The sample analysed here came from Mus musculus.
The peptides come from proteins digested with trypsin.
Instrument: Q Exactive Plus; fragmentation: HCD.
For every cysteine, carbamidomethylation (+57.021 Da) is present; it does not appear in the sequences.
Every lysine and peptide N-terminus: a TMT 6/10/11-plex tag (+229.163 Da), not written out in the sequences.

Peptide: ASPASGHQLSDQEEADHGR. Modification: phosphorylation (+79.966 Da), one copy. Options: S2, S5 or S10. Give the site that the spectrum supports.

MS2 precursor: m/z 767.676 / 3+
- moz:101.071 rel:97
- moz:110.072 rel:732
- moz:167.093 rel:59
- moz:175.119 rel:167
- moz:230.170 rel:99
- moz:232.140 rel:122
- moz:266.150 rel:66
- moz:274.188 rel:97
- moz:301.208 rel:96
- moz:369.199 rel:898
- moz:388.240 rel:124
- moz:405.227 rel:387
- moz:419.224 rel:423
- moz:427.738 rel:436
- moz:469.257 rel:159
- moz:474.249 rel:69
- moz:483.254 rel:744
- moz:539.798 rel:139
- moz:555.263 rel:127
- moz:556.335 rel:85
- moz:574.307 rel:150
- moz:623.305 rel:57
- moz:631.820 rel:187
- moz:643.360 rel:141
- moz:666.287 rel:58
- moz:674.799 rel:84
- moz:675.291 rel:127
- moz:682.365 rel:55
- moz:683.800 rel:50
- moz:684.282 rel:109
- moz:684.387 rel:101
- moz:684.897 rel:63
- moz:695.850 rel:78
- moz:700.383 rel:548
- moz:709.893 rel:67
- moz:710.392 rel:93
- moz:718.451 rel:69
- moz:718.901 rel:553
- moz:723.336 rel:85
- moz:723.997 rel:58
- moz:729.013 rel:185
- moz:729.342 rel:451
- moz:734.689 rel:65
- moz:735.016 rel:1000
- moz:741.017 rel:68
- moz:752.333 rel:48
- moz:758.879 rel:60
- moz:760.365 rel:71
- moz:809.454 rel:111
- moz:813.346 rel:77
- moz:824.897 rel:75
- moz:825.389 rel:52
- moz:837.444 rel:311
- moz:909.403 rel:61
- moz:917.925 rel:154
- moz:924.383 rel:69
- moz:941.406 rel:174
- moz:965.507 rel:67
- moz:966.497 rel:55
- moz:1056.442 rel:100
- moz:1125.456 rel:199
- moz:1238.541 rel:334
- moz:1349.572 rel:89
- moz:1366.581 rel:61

There is a fit between b7(2+) at 419.224, b8(2+) at 483.254 and b6 at 700.383 and S10, and none between b7(2+) at 419.224, b8(2+) at 483.254 and b6 at 700.383 and S5. Modification at S10 explains b7(2+) at 419.224, b8(2+) at 483.254 and b6 at 700.383; modification at S2 does not. The modified site is S10, giving ASPASGHQLS(+79.97)DQEEADHGR.

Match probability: 99%
Peak assignments: 101.071 (imm. Q), 110.072 (imm. H), 175.119 (y1), 230.170 (cleaved tag), 232.140 (y2), 301.208 (b1), 369.199 (y3), 388.240 (b2), 419.224 (b7(2+)), 474.249 (b8-H2O(2+)), 483.254 (b8(2+)), 539.798 (b9(2+)), 555.263 (y5), 556.335 (b4), 574.307 (b10-H3PO4(2+)), 631.820 (b11-H3PO4(2+)), 643.360 (b5), 682.365 (b6-H2O), 683.800 (y12-H3PO4(2+)), 695.850 (b12-H3PO4(2+)), 700.383 (b6), 735.016 (p-H3PO4(3+)), 752.333 (y13-H3PO4(2+)), 760.365 (b13-H3PO4(2+)), 813.346 (y7), 824.897 (b14-H3PO4(2+)), 837.444 (b7), 909.403 (b15(2+)), 917.925 (b16-H3PO4(2+)), 924.383 (y8-NH3), 941.406 (y8), 965.507 (b8), 1056.442 (y9), 1125.456 (y10-H3PO4), 1238.541 (y11-H3PO4)